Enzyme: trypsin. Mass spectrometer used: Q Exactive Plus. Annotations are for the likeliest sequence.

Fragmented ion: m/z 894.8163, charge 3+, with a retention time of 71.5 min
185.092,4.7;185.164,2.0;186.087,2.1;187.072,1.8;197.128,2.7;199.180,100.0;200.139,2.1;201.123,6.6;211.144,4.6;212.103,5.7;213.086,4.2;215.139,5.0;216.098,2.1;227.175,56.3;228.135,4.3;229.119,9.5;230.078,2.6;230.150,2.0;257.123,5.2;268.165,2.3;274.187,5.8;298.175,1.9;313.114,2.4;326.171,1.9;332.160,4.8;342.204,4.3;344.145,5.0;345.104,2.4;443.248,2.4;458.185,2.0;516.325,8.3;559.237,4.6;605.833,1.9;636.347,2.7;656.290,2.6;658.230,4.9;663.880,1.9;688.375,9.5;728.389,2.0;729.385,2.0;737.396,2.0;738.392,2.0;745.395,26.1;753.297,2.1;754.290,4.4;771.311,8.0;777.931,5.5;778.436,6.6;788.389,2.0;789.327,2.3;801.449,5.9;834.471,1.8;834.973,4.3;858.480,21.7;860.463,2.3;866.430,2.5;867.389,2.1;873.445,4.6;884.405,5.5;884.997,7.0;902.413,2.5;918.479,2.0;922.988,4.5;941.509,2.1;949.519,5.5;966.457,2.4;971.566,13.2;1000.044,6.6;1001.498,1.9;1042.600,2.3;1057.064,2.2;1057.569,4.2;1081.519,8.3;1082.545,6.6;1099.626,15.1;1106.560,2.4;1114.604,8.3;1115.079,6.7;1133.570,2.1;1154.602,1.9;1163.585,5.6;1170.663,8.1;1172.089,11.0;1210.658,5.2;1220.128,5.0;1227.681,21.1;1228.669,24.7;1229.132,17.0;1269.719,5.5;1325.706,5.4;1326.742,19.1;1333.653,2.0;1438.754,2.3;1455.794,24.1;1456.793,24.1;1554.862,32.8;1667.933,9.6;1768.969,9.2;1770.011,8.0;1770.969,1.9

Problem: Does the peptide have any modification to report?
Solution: Yes. Mods: carbamidomethylation on D19.

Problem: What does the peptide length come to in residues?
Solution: Number of residues: 23.

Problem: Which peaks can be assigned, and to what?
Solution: 197.128: internal TI-H2O | 199.180: a(2) | 200.139: internal VQ-CO | 201.123: internal LD-CO | 215.139: internal TI | 216.098: internal NT | 227.175: b(2) | 228.135: internal VQ | 229.119: internal LD | 230.078: internal DN | 257.123: internal QQ | 274.187: y(2) | 342.204: internal ILD | 344.145: internal LDD | 345.104: internal DDN | 443.248: internal ETIV | 458.185: internal LDDN | 516.325: y(4) | 605.833: y(10)-NH3++ | 663.880: y(11)++ | 688.375: y(5) | 728.389: y(12)++ | 745.395: y(6) | 777.931: y(13)++ | 778.436: y(13)++ M+1 | 834.471: y(14)++ | 858.480: y(7) | 884.997: y(15)++ | 949.519: y(16)++ | 971.566: y(8) | 1000.044: y(17)++ | 1057.064: y(18)++ | 1057.569: y(18)++ M+1 | 1099.626: y(9) | 1163.585: y(20)-NH3++ | 1172.089: y(20)++ | 1210.658: y(10)-NH3 | 1220.128: y(21)-NH3++ | 1227.681: y(10) | 1326.742: y(11) | 1455.794: y(12) | 1456.793: y(12) M+1 | 1554.862: y(13) | 1667.933: y(14) | 1768.969: y(15)

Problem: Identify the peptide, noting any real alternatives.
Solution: IILDDNTETIVEVQQLLGD(cam)NKVR
Est. probability: 0.90

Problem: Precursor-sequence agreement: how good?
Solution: The m/z should be 894.8151 in theory, so the error is +1.3 ppm.

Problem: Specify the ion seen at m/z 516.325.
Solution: m/z 516.325 = y(4); the last 4 residues (NKVR), charge 1+.

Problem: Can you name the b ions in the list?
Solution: b2.